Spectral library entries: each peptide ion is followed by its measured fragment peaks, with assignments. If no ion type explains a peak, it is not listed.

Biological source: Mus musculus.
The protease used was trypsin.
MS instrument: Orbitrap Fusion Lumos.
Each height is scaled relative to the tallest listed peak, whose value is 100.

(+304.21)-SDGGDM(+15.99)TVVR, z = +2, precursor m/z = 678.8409
158.092 5 y1-NH3+
175.119 55 y1+
257.161 13 y2-NH3+
274.187 7 y2+
305.214 6 cleaved tag
364.252 6 a1+
373.256 23 y3+
392.247 12 b1+
457.277 14 y4-NH3+
474.304 13 y4+
479.279 6 a2+
507.274 40 b2+
557.341 100 y5-CH4SO+
621.337 23 y5+
708.349 33 a5+
736.344 64 b5+
786.411 85 y8-CH4SO+
819.380 12 b6-CH4SO+
850.410 22 y8+
883.381 9 b6+
901.438 10 y9-CH4SO+
920.429 23 b7-CH4SO+
966.418 15 b7-H2O+
984.426 11 b7+
1019.495 12 b8-CH4SO+
1083.494 5 b8+
Estimated confidence: confident

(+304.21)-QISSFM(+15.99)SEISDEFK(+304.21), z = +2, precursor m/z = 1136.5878
305.214 34 cleaved tag
405.277 16 a1+
433.272 100 b1+
451.319 49 y1+
518.361 13 a2+
546.356 48 b2+
598.388 25 y2+
633.388 34 b3+
720.421 14 b4+
727.429 42 y3+
839.493 47 a5+
842.456 13 y4+
849.474 9 b5-H2O+
867.489 22 b5+
929.488 41 y5+
950.522 11 b6-CH4SO+
1014.526 7 b6+
1037.559 7 b7-CH4SO+
1042.574 14 y6+
1166.600 20 b8-CH4SO+
1171.609 10 y7+
1230.595 16 b8+
1258.645 18 y8+
1279.682 12 b9-CH4SO+
1341.684 18 y9-CH4SO+
1481.742 16 b11-CH4SO+
1545.750 7 b11+
1662.816 17 y12-CH4SO+
1757.856 8 b13-CH4SO+
1775.898 12 y13-CH4SO+
Estimated confidence: confident

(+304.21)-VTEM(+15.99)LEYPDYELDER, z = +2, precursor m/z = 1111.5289
136.076 3 imm(Y)
175.118 25 y1+
213.087 4 int. PD
245.075 3 int. DE
287.135 3 y2-NH3+
293.113 3 int. EY
304.161 100 y2+
305.214 16 cleaved tag
376.150 6 int. YPD
376.287 23 a1+
402.162 4 y3-NH3+
404.282 42 b1+
419.188 6 y3+
505.192 9 int. EYPD
505.330 8 b2+
532.272 9 y4+
606.381 6 a3+
634.373 21 b3+
717.411 8 b4-CH4SO+
733.303 3 int. PDYELD
781.408 5 b4+
824.377 57 y6+
830.493 6 b5-CH4SO+
894.488 4 b5+
959.536 16 b6-CH4SO+
1023.532 9 b6+
1036.457 17 y8+
1079.534 3 p-CH4SO++
1122.601 8 b7-CH4SO+
1186.607 4 b7+
1199.520 15 y9+
1328.562 5 y10+
1441.646 6 y11+
1524.675 5 y12-CH4SO+
1754.769 5 y14-CH4SO+
Estimated confidence: confident

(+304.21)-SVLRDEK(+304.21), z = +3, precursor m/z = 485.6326
112.087 16 imm(R-NH3)
305.214 100 cleaved tag
380.753 21 b4++
392.246 65 b1+
451.319 86 y1+
463.320 19 a2+
473.303 13 b2-H2O+
491.314 90 b2+
502.789 17 b6++
562.353 15 y2-H2O+
580.361 43 y2+
604.399 37 b3+
695.389 51 y3+
743.474 16 b4-NH3+
834.463 25 y4-NH3+
858.498 17 b5-NH3+
875.525 50 b5+
Estimated confidence: confident